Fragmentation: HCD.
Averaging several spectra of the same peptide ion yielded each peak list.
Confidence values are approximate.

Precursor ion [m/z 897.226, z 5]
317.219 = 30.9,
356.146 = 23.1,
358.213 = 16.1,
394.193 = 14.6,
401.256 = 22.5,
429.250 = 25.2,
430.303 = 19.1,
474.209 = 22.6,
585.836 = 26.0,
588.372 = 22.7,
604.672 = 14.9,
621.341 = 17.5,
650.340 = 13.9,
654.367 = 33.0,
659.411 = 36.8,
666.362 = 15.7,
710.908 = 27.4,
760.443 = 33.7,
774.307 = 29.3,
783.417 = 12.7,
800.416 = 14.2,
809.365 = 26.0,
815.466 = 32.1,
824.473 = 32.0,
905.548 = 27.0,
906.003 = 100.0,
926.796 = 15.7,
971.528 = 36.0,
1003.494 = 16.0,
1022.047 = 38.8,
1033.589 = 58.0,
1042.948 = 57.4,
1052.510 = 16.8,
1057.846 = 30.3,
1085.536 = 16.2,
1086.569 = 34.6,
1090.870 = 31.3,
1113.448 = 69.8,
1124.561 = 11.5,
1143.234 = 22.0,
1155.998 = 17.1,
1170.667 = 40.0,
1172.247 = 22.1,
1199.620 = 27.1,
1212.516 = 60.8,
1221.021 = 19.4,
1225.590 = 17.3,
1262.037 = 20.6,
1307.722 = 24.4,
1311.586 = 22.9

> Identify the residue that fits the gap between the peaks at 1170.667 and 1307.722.
The distance between the peaks is 137.055, which fits the residue mass of histidine (H), 137.059.

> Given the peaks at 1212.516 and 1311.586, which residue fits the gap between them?
A gap of 99.070 fits valine (V), residue mass 99.068.

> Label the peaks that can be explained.
m/z 317.219: y3 +AVK
m/z 430.303: y4 +L
m/z 588.372: y6 +SA
m/z 659.411: y7 +A
m/z 905.548: y9 +FV
m/z 1170.667: y11 +HQ
m/z 585.836: y11²⁺
m/z 1307.722: y12 +H
m/z 654.367: y12²⁺
m/z 710.908: y13²⁺ +L
m/z 760.443: y14²⁺ +V
m/z 824.473: y15²⁺ +Q
m/z 906.003: y16²⁺ +Y
m/z 971.528: y17²⁺ +M
m/z 1022.047: y18²⁺ +T
m/z 1086.569: y19²⁺ +E
m/z 1199.620: y21²⁺ +PE
m/z 926.796: y24³⁺ +HEN
m/z 1003.494: y26³⁺ +TE
m/z 1057.846: y27³⁺ +Y
m/z 1090.870: y28³⁺ +V
m/z 429.250: b4
m/z 809.365: b7 +GYC(cam)
m/z 1113.448: b10 +C(cam)SG
m/z 1212.516: b11 +V
m/z 1311.586: b12 +V
m/z 1042.948: b18²⁺
m/z 1155.998: b20²⁺ +PE
m/z 815.466: y15-H2O²⁺
m/z 1262.037: b22-H2O²⁺
m/z 401.256: a4
m/z 356.146: PEE internal
m/z 358.213: PLF internal

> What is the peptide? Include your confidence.
APLFGYC(cam)C(cam)SGVVYTEHENPEETMYQVLHHQFVASALAVK
Confidence in the match: high, 99%
Alternatives: none

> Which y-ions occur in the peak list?
y3, y4, y6, y7, y9, y11, y12, y13, y14, y15, y16, y17, y18, y19, y21, y24, y26, y27 and y28.

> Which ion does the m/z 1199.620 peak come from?
The peak at m/z 1199.620 is the ion y21²⁺, which here means the last 21 residues (PEETMYQVLHHQFVASALAVK), charge 2+.

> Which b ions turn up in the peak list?
b4, b7, b10, b11, b12, b18 and b20.